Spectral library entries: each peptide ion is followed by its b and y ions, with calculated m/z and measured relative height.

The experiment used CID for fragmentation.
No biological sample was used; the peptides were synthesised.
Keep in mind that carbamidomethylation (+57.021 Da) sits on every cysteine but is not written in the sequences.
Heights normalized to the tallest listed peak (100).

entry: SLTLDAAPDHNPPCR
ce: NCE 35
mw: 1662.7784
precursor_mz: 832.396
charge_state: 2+
m/z Abund assignment
302.171 2 b3
335.150 1 y2
432.202 2 y3
496.722 7 y8++
511.251 3 b10++
529.255 56 y4
530.282 10 b5
532.241 2 y9++
567.759 13 y10++
601.319 4 b6
616.799 2 b12++
625.273 4 y11++
643.298 17 y5
672.356 5 b7
681.815 5 y12++
732.338 17 y13++
745.341 1 b14++
769.409 3 b8
780.357 20 y6
788.880 5 y14++
895.384 2 y7
992.437 100 y8
1021.495 12 b10
1063.474 25 y9
1134.511 20 y10
1135.538 59 b11
1232.591 5 b12
1249.538 10 y11
1362.622 2 y12
1489.674 8 b14

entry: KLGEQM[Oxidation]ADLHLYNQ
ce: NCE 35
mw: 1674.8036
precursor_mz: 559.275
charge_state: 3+
m/z Abund assignment
261.119 5 y2
352.176 5 b6++
387.694 4 b7++
445.208 3 b8++
501.750 1 b9++
570.279 2 b10++
626.821 7 b11++
703.344 1 b6
708.353 72 b12++
765.375 100 b13++
774.381 51 b7
889.408 1 b8

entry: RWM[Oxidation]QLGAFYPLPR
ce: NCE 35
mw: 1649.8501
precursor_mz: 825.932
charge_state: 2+
m/z Abund assignment
272.172 33 y2
432.242 8 y7++
482.309 58 y4
503.750 17 b8++
581.324 17 y10++
585.282 17 b9++
633.808 17 b10++
645.372 33 y5
654.842 25 y11++
690.350 50 b11++
731.366 25 b5
738.876 17 b12++
747.882 25 y12++
788.387 33 b6
792.440 42 y6
859.424 17 b7
863.477 17 y7
920.499 50 y8
1006.493 33 b8
1033.583 42 y9
1161.641 17 y10
1169.556 100 b9
1379.693 83 b11
1476.746 17 b12
1494.756 42 y12

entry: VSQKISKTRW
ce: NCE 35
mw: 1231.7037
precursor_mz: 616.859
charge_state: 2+
m/z Abund assignment
315.166 3 b3
361.198 8 y2
443.261 16 b4
459.780 13 y7++
462.246 24 y3
514.814 100 b9++
523.809 54 y8++
556.345 36 b5
567.325 54 y9++
590.341 25 y4
643.377 8 b6
677.373 97 y5
771.472 8 b7
790.457 76 y6
872.520 2 b8
918.552 25 y7
1046.611 2 y8

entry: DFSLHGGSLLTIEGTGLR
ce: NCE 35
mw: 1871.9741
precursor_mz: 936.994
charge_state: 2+
m/z Abund assignment
345.224 2 y3
350.135 2 b3
446.272 2 y4
503.294 15 y5
600.278 19 b5
632.336 17 y6
657.299 9 b6
705.889 56 y14++
714.321 5 b7
745.420 16 y7
762.431 7 y15++
801.353 8 b8
805.947 12 y16++
846.468 31 y8
849.938 1 b17++
879.481 43 y17++
914.437 12 b9
959.552 22 y9
1027.521 18 b10
1072.636 16 y10
1128.568 4 b11
1159.668 10 y11
1216.690 32 y12
1241.652 7 b12
1273.711 100 y13
1370.695 13 b13
1410.770 23 y14
1427.717 1 b14
1528.764 2 b15
1698.870 2 b17

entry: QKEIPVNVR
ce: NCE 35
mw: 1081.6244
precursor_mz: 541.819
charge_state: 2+
m/z Abund assignment
454.764 8 b8++
584.352 100 y5
697.436 17 y6
826.478 25 y7

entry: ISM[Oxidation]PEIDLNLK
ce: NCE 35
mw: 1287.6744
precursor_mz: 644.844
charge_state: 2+
m/z Abund assignment
348.159 6 b3
374.240 2 y3
471.269 2 y8++
487.324 4 y4
544.786 49 y9++
574.254 2 b5
588.302 11 y10++
602.351 8 y5
687.338 3 b6
715.435 3 y6
802.365 2 b7
844.477 1 y7
915.449 1 b8
941.530 100 y8
1029.492 2 b9
1088.566 2 y9
1142.576 1 b10
1175.598 1 y10